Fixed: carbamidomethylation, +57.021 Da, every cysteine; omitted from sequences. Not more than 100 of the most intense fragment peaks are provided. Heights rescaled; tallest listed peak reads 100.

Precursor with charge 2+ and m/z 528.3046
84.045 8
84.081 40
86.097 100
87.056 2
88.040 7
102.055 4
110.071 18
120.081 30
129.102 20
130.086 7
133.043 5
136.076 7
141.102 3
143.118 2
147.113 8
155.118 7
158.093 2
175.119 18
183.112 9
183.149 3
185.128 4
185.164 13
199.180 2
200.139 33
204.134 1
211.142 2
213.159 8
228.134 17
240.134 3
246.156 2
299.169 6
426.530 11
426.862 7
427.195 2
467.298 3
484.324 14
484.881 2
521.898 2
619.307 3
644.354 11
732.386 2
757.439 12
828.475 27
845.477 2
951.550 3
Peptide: NLALCPIVR
Confidence in the match: 0.99
Modified residues: only the fixed ones | Elemental formula: C46H82N14O12S | Explained intensity: 57% | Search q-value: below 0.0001 | Precursor neutral mass: 1054.595 Da | Residues whose order the peaks leave open: N1-L2, P6-V8
Fragment annotation: imm(L/I) 86.097, a1 87.056, imm(C(cam)) 133.043, y1-NH3 158.093, y1 175.119, int. PI-CO 183.149, int. LA 185.128, int. IV-CO 185.164, a2 200.139, int. PI 211.142, int. IV 213.159, b2 228.134, b3 299.169, y4-NH3 467.298, y4 484.324, y5 644.354, y6 757.439, y7 828.475

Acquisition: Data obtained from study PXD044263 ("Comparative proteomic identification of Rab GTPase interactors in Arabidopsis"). Taxon: Arabidopsis thaliana. Experimental condition: strain: Col-0; material: roots; treatment: naphthyl acetic acid; dose: 5 µM; time: 3 days after treatment (17 days growth); medium: 0.3x Murashige and Skoog, 1% sucrose, liquid; extract: anti-GFP co-immunoprecipitation of crosslinked microsomes. The enzyme used for digestion was trypsin. Acquisition instrument: Q Exactive.